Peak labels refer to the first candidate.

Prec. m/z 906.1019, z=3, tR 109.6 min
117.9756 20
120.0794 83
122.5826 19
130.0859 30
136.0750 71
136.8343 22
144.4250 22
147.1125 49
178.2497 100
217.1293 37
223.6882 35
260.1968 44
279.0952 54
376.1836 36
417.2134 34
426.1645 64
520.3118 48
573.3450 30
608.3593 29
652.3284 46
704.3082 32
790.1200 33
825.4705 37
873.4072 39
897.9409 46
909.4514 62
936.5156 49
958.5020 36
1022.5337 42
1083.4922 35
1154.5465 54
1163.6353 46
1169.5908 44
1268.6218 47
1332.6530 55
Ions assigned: Imm-F at 120.0794, y1-NH3+ at 130.0859, Imm-Y at 136.0750, y1+ at 147.1125, y2+ at 260.1968, b2+ at 279.0952, int. DFL at 376.1836, b3+ at 426.1645, y4+ at 520.3118, b5+ at 652.3284, y7+ at 909.4514, y8+ at 1022.5337, y9+ at 1169.5908, y20-NH3++ at 1268.6218, y10+ at 1332.6530
Proposed peptides:
  YDFLIVEDEPYYFLQM(+15.99)NPYIK, confident
Error: +0.7 ppm; Bonds covered: 10 of 20; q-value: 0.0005; Observed mass: 2715.284 Da; Stretches of unproven order: Y1-D2, V6-Y11, Q15-N17, P18-Y19

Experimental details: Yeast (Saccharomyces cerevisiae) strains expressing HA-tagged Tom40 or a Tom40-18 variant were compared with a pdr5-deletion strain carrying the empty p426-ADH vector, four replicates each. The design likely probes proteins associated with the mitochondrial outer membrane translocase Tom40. Recorded for this sample: organism: Saccharomyces cerevisiae. Protease for the digest: trypsin. Peptides were fragmented with HCD.